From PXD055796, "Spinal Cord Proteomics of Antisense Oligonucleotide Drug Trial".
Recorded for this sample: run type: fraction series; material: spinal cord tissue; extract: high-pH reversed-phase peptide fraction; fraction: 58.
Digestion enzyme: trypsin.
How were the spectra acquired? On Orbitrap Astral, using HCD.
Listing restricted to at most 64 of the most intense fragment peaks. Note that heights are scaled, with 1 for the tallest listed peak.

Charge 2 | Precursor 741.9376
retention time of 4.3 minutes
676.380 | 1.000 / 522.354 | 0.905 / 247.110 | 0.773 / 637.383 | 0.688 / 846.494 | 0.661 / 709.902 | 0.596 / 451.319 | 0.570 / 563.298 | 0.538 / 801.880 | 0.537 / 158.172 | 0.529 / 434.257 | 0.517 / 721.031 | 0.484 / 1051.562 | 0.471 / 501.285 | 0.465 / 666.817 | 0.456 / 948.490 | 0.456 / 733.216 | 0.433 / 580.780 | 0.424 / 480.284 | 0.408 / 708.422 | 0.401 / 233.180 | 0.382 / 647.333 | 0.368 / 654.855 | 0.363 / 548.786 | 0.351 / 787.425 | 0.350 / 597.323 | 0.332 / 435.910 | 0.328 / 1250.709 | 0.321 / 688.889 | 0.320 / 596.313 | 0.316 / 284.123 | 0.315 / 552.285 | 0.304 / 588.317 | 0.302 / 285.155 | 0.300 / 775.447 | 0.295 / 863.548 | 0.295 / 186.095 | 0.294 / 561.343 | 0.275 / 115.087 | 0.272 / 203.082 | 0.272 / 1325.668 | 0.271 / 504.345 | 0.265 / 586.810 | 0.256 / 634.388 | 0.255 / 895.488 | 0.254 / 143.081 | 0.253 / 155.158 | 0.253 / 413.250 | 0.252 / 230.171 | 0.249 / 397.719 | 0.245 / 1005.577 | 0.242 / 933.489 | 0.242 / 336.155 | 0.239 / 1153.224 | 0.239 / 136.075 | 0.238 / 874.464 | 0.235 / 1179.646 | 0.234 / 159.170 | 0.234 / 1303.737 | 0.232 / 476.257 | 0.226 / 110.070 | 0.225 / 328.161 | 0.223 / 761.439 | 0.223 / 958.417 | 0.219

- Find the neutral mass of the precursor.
  The value is 1481.861 Da, the product of (m/z − 1.00728) and 2.

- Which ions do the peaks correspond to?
  451.319: y1 +K[TMTpro], 522.354: y2 +A, 637.383: y3 +D, 708.422: y4 +A, 434.257: b1 +[TMTpro]-E, 563.298: b2 +E, 676.380: b3 +L, 775.447: b4 +V, 846.494: b5 +A, 504.345: y2-H2O

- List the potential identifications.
  1. [TMTpro]-EELVADAK[TMTpro] - 99%

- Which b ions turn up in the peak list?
  b1, b2, b3, b4 and b5.